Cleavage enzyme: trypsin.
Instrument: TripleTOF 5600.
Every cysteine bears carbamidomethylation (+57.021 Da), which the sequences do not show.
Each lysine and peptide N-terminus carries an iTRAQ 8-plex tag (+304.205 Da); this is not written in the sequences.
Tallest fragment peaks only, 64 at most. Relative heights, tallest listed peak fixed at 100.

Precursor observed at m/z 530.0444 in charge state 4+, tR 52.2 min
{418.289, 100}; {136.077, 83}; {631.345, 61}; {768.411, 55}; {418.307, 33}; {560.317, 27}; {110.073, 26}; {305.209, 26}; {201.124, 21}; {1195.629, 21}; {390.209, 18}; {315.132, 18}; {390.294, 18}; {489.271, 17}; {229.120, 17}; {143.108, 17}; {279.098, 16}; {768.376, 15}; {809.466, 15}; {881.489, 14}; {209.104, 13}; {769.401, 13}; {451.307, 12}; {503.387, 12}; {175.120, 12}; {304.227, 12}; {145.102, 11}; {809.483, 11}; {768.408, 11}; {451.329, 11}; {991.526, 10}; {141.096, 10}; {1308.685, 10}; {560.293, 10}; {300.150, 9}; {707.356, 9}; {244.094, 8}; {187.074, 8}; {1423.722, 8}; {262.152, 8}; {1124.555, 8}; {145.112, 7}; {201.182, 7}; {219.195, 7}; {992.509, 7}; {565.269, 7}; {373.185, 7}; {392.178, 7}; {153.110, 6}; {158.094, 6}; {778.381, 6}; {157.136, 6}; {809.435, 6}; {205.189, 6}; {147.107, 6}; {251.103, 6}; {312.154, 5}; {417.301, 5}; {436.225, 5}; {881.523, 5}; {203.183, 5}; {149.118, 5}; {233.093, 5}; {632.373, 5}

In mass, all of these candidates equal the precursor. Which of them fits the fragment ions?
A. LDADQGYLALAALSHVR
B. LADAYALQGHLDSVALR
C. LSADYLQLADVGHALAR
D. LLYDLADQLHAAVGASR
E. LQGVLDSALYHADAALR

Candidate D: LLYDLADQLHAAVGASR.

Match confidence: secure, 99%
Fragment ions: imm(H) (110.073); imm(Y) (136.077); y1-NH3 (158.094); y1 (175.120); int HA (209.104); int YD-CO (251.103); y2 (262.152); int YD (279.098); whole tag (305.209); y4-NH3 (373.185); y4 (390.209); int LYD (392.178); b1 (418.289); y5 (489.271); a2 (503.387); y6 (560.317); y7 (631.345); y8 (768.411); b4 (809.466); y9 (881.489); y10-H2O (991.526); y10-NH3 (992.509); y12 (1195.629); y13 (1308.685); y14 (1423.722)